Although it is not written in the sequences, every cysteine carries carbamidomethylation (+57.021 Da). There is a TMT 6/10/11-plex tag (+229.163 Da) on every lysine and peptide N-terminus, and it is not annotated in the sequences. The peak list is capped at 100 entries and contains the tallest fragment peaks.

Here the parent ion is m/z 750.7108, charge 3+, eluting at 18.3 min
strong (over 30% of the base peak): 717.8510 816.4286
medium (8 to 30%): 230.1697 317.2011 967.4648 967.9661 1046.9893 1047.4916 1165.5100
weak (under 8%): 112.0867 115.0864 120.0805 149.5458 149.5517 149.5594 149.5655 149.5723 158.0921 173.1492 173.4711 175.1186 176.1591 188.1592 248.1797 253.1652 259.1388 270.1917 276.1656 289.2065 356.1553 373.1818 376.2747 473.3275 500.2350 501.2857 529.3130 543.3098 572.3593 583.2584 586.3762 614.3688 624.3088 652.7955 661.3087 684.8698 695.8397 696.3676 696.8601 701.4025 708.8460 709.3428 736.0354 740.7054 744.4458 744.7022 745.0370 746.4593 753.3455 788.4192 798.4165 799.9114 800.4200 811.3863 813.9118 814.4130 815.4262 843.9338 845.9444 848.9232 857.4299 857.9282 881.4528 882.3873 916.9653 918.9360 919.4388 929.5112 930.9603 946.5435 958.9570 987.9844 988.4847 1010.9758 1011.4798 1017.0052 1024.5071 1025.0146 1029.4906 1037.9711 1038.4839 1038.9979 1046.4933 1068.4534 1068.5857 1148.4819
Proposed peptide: SPSLSDIRPGEEESFNTR (0.99)
PTMs: only the fixed ones; Elemental formula: C92[13C]4H153N26[15N]O35; Calculated monoisotopic mass: 2249.1127 Da; Taxon: Chaetomium thermophilum; Observed mass: 2249.111 Da; Stretches of unproven order: G10-E11
Peak identities: 175.1186 [y1], 276.1656 [y2], 624.3088 [y5], 753.3455 [y6], 882.3873 [y7], 1068.4534 [y9], 1165.5100 [y10], 583.2584 [y10++], 661.3087 [y11++], 717.8510 [y12++], 918.9360 [y16++], 967.4648 [y17++], 317.2011 [b1], 501.2857 [b3], 614.3688 [b4], 701.4025 [b5], 816.4286 [b6], 929.5112 [b7], 543.3098 [b8++], 684.8698 [b11++], 813.9118 [b13++], 857.4299 [b14++], 930.9603 [b15++], 987.9844 [b16++], 158.0921 [y1-NH3], 259.1388 [y2-NH3], 373.1818 [y3-NH3], 1148.4819 [y10-NH3], 652.7955 [y11-NH3++], 708.8460 [y12-H2O++], 709.3428 [y12-NH3++], 958.9570 [y17-NH3++], 798.4165 [b6-H2O], 1068.5857 [b8-NH3], 1029.4906 [b17-H2O++], 289.2065 [a1], 586.3762 [a4], 744.7022 [prec-H2O+++], 745.0370 [prec-NH3+++], 270.1917 [int. IR], 500.2350 [int. PSLSD], 112.0867 [imm R-NH3], 120.0805 [imm F], 230.1697 [intact tag], 814.4130 [b13++ 13C], 857.9282 [b14++ 13C], 919.4388 [y16++ 13C], 967.9661 [y17++ 13C], 988.4847 [b16++ 13C]

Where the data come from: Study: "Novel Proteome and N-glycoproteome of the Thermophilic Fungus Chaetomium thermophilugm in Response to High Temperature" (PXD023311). The sample is from Thermochaetoides thermophila. Sample details: strain: CGMCC 3.17990; material: mycelium; medium: CCM medium; time: 3 days growth; temperature: 30, 50 and 55 °C mixed in one TMT set; fraction: 8. Protein cleavage by trypsin. Acquisition: HCD on Q Exactive Plus.